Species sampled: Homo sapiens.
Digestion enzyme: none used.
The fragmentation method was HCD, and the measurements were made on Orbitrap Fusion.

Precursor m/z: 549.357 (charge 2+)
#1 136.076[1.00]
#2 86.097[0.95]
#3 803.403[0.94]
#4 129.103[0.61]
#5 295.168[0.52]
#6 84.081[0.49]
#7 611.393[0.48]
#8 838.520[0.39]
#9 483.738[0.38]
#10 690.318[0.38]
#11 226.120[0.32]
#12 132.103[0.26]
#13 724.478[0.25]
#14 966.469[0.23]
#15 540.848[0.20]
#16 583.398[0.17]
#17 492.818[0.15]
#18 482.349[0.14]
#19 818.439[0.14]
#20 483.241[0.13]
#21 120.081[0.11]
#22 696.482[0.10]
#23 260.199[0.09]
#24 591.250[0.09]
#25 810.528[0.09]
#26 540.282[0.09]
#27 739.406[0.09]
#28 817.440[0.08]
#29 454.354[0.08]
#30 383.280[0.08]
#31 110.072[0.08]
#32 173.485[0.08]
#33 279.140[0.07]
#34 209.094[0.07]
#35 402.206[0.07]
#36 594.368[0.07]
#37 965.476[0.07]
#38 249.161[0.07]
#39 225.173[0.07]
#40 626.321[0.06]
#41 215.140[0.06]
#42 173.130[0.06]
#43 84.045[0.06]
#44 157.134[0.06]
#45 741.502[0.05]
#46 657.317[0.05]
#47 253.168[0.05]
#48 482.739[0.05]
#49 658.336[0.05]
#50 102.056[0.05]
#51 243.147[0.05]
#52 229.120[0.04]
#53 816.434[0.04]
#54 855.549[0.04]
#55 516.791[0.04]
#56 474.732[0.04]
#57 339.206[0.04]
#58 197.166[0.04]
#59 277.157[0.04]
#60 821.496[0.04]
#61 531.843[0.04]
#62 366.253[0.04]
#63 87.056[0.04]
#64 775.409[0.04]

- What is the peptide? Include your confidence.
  {"RLLVELNKI": 0.98}

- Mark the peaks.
  y1 132.10; y2 260.20; b3 383.28; b4 482.35; b5 611.39; b6 724.48; b7 838.52; b2-17 253.17; b3-17 366.25; b5-17 594.37; b7-17 821.50; a4 454.35; a5 583.40; a6 696.48; a7 810.53; p-17^2+ 540.85; Imm-E-18 84.05; Imm-K-17 84.08; Imm-L/I 86.10; Imm-N 87.06; Imm-E 102.06

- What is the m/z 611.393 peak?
  The ion b5 gives the peak at m/z 611.393; it corresponds to the first 5 residues (RLLVE), charge 1+.

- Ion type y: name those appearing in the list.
  y1 and y2.

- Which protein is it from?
  Phosphatidylinositol 3,4,5-trisphosphate-dependent Rac exchanger 1 protein (PREX1, Q8TCU6), residues 157 to 165.

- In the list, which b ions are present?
  b3, b4, b5, b6 and b7.